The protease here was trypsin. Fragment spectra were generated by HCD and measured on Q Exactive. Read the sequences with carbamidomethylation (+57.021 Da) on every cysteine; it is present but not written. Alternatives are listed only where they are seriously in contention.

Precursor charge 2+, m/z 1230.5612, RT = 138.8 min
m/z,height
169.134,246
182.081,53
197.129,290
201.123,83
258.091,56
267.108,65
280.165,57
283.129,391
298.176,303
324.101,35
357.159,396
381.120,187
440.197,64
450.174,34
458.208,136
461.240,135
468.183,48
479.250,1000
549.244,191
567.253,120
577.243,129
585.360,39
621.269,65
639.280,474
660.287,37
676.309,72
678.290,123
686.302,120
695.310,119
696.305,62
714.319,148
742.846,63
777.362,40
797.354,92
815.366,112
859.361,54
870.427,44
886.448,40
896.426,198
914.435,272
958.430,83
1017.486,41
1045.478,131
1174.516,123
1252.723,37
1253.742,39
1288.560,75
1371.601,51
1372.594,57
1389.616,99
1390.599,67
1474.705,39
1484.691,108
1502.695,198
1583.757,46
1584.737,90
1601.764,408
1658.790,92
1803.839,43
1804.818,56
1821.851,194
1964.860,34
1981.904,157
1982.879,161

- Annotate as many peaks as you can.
  182.081 [y1] | 283.129 [y2] | 479.250 [y4] | 639.280 [y5] | 859.361 [y7] | 958.430 [y8] | 267.108 [b2] | 468.183 [b4] | 567.253 [b5] | 714.319 [b6] | 815.366 [b7] | 914.435 [b8] | 1045.478 [b9] | 1174.516 [b10] | 1288.560 [b11] | 1389.616 [b12] | 695.310 [b12++] | 1502.695 [b13] | 1601.764 [b14] | 1658.790 [b15] | 1821.851 [b16] | 461.240 [y4-H2O] | 621.269 [y5-H2O] | 450.174 [b4-H2O] | 549.244 [b5-H2O] | 696.305 [b6-H2O] | 797.354 [b7-H2O] | 896.426 [b8-H2O] | 1371.601 [b12-H2O] | 1372.594 [b12-NH3] | 686.302 [b12-H2O++] | 1484.691 [b13-H2O] | 742.846 [b13-H2O++] | 1583.757 [b14-H2O] | 1584.737 [b14-NH3] | 1803.839 [b16-H2O] | 1804.818 [b16-NH3] | 1964.860 [b17-NH3] | 1017.486 [a9] | 1474.705 [a13] | 169.134 [int PV-CO] | 197.129 [int PV] | 201.123 [int TV] | 258.091 [int CP] | 280.165 [int PVT-H2O] | 298.176 [int PVT] | 324.101 [int YC] | 357.159 [int CPV] | 381.120 [int GYC] | 458.208 [int CPVT]

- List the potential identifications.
  HENSVFTVMENTLVGYCPVTY (99%)

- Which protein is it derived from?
  Vitellogenin (NEMVEDRAFT_v1g205229, A7S177), residues 219 to 239.

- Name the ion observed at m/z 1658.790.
  The ion b15 accounts for m/z 1658.790: the first 15 residues (HENSVFTVMENTLVG), charge 1+.

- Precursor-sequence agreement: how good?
  The error is -2.4 ppm relative to the theoretical m/z of 1230.5641.